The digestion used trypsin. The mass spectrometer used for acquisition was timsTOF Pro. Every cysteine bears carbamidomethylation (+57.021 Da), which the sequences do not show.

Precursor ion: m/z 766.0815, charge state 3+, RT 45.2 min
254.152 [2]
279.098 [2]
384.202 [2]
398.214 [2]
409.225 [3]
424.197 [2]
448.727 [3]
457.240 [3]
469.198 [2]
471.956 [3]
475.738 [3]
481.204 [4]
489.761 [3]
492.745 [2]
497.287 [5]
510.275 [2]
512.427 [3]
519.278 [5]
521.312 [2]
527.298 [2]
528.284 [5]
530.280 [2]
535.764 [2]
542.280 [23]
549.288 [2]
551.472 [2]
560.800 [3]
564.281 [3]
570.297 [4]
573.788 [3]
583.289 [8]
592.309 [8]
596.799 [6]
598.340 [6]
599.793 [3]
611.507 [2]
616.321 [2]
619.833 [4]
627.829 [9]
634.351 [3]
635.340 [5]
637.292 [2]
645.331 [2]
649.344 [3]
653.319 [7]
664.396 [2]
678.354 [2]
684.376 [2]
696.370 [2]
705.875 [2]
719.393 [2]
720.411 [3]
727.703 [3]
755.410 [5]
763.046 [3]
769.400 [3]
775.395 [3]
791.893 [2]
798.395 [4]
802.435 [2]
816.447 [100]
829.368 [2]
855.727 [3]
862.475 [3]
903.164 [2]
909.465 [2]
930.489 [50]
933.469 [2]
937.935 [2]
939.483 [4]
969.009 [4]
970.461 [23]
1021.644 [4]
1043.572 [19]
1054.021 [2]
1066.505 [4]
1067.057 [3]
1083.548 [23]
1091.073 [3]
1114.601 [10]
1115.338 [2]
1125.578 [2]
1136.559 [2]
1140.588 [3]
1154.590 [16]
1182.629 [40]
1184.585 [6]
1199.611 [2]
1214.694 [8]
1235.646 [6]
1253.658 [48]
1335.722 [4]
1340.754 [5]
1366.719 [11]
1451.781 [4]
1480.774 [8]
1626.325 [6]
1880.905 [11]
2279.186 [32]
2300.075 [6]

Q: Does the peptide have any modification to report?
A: The answer is no.

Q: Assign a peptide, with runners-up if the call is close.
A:
1) VFHLTQDELVALNPSLSEGVK [99%]

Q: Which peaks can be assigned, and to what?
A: b3 (384.202), y9-NH3++ (457.240), b4 (497.287), y5 (519.278), b9++ (542.280), y11-NH3++ (549.288), b10-NH3++ (583.289), b5 (598.340), y7 (719.393), y8 (816.447), y9 (930.489), b8 (970.461), y10 (1043.572), b9-NH3 (1066.505), b20-NH3++ (1067.057), b9 (1083.548), y11 (1114.601), b10 (1182.629), b11-H2O (1235.646), b11 (1253.658), b12 (1366.719), b13 (1480.774)

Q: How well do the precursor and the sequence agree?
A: Error in ppm: +5.1 (calculated m/z 766.0776).